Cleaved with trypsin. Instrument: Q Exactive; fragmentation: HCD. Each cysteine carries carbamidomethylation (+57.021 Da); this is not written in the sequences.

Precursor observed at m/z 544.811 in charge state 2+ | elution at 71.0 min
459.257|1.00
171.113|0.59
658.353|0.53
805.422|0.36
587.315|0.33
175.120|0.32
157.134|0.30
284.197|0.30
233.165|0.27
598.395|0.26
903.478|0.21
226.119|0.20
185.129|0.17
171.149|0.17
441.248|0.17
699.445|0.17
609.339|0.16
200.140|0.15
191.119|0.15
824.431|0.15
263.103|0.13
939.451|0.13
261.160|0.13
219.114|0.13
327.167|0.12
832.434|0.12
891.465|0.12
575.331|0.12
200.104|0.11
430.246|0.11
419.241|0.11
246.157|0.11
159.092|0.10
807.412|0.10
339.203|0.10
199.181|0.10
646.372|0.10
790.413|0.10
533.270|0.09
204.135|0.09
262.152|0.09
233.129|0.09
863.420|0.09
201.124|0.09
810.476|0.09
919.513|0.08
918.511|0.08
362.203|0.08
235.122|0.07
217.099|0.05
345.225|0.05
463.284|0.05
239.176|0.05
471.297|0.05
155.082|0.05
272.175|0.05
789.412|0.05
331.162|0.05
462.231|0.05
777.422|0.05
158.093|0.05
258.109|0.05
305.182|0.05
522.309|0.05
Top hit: AVLFAGAPGTGK
Confidence: 90%
Formula: C50H81N13O14; Calculated mass: 1087.6026 Da; Intensity explained: 42%; Cleavages seen: 8 of 11; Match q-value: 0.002; Order not fixed by the main ion series: A1-V2, G6-A7, G11-K12
Annotated peaks:
459.257|1.00 = y5
171.113|0.59 = b2
658.353|0.53 = y8
805.422|0.36 = y9
587.315|0.33 = y7
175.120|0.32 = unknown
157.134|0.30 = unknown
284.197|0.30 = b3
233.165|0.27 = unknown
598.395|0.26 = unknown
903.478|0.21 = unknown
226.119|0.20 = GAP internal
185.129|0.17 = unknown
171.149|0.17 = unknown
441.248|0.17 = y5-H2O
699.445|0.17 = unknown
609.339|0.16 = unknown
200.140|0.15 = unknown
191.119|0.15 = unknown
824.431|0.15 = unknown
263.103|0.13 = unknown
939.451|0.13 = unknown
261.160|0.13 = unknown
219.114|0.13 = unknown
327.167|0.12 = APGT internal
832.434|0.12 = unknown
891.465|0.12 = unknown
575.331|0.12 = unknown
200.104|0.11 = AGA internal
430.246|0.11 = unknown
419.241|0.11 = unknown
246.157|0.11 = unknown
159.092|0.10 = unknown
807.412|0.10 = unknown
339.203|0.10 = unknown
199.181|0.10 = unknown
646.372|0.10 = unknown
790.413|0.10 = unknown
533.270|0.09 = unknown
204.135|0.09 = y2
262.152|0.09 = unknown
233.129|0.09 = unknown
863.420|0.09 = unknown
201.124|0.09 = unknown
810.476|0.09 = unknown
919.513|0.08 = y10 isotope
918.511|0.08 = y10
362.203|0.08 = y4
235.122|0.07 = unknown
217.099|0.05 = unknown
345.225|0.05 = unknown
463.284|0.05 = unknown
239.176|0.05 = unknown
471.297|0.05 = unknown
155.082|0.05 = unknown
272.175|0.05 = unknown
789.412|0.05 = unknown
331.162|0.05 = unknown
462.231|0.05 = unknown
777.422|0.05 = unknown
158.093|0.05 = unknown
258.109|0.05 = unknown
305.182|0.05 = y3
522.309|0.05 = unknown